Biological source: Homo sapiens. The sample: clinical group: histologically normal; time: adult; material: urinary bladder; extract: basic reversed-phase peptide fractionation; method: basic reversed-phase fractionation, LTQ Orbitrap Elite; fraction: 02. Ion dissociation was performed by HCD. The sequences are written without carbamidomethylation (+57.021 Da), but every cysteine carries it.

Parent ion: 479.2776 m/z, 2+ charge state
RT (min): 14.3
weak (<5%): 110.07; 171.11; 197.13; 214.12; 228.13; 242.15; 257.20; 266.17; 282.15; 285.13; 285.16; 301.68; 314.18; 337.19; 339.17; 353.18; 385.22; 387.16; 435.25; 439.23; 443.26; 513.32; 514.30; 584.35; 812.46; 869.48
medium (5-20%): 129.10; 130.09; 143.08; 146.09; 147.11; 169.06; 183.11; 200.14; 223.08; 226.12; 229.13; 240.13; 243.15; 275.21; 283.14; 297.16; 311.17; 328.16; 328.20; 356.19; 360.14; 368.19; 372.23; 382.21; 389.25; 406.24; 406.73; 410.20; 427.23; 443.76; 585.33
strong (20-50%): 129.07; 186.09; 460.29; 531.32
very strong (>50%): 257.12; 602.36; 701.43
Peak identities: 147.11 is y1 | 275.21 is y2 | 389.25 is y3 | 460.29 is y4 | 531.32 is y5 | 266.17 is y5 2+ | 602.36 is y6 | 301.68 is y6 2+ | 701.43 is y7 | 443.76 is y9 2+ | 129.07 is b2 | 257.12 is b3 | 356.19 is b4 | 427.23 is b5 | 129.10 is y1-H2O | 130.09 is y1-NH3 | 257.20 is y2-H2O | 372.23 is y3-NH3 | 443.26 is y4-NH3 | 514.30 is y5-NH3 | 585.33 is y6-NH3 | 812.46 is y8-NH3 | 406.73 is y8-NH3 2+ | 869.48 is y9-NH3 | 435.25 is y9-NH3 2+ | 339.17 is b4-NH3 | 410.20 is b5-NH3 | 229.13 is a3 | 328.20 is a4 | 143.08 is internal-AA | 171.11 is internal-VA | 186.09 is internal-GQ | 200.14 is internal-QV-CO | 214.12 is internal-AAA | 228.13 is internal-QV | 242.15 is internal-VAA | 243.15 is internal-NK | 285.16 is internal-GQV | 314.18 is internal-ANK | 328.16 is internal-AAAN | 385.22 is internal-AANK
Match: AGQVAAANKK
Posterior probability: 0.99
Formula: C40H72N14O13
Calculated mass: 956.5403 Da
Error: +0.3 ppm
Explained intensity: 80%
Bond coverage: 9 of 9
Source protein: Small ribosomal subunit protein eS19 (RPS19, P39019)
Position in protein: 135-144
Protein's organism: Homo sapiens
Residues the ladder does not order: none